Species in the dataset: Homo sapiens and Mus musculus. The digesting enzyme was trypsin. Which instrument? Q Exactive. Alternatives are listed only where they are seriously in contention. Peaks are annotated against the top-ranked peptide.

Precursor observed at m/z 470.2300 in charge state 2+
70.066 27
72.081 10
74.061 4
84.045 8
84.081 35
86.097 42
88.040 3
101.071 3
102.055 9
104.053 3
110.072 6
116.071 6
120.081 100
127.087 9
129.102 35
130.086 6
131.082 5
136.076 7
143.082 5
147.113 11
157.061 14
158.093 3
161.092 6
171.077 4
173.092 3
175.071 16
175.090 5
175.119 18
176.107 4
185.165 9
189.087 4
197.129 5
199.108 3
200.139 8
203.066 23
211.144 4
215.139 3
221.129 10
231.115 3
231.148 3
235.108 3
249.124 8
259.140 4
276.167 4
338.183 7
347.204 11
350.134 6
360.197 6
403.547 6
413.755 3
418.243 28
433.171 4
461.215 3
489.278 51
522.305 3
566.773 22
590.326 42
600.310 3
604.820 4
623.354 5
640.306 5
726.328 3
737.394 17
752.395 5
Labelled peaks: 175.119 (y1+ +R), 276.167 (y2+ +T), 590.326 (y5+ +SNI), 737.394 (y6+ +F), 203.066 (b2+ +DS), 350.134 (b3+ +F), 158.093 (y1-NH3+), 259.140 (y2-NH3+), 360.197 (y6-H2O++), 88.040 (a1+), 175.071 (a2+), 74.061 (imm T), 86.097 (imm L/I), 120.081 (imm F)
Assignment: DSFSNITR
Estimated probability: 0.80
Precursor neutral mass: 938.445 Da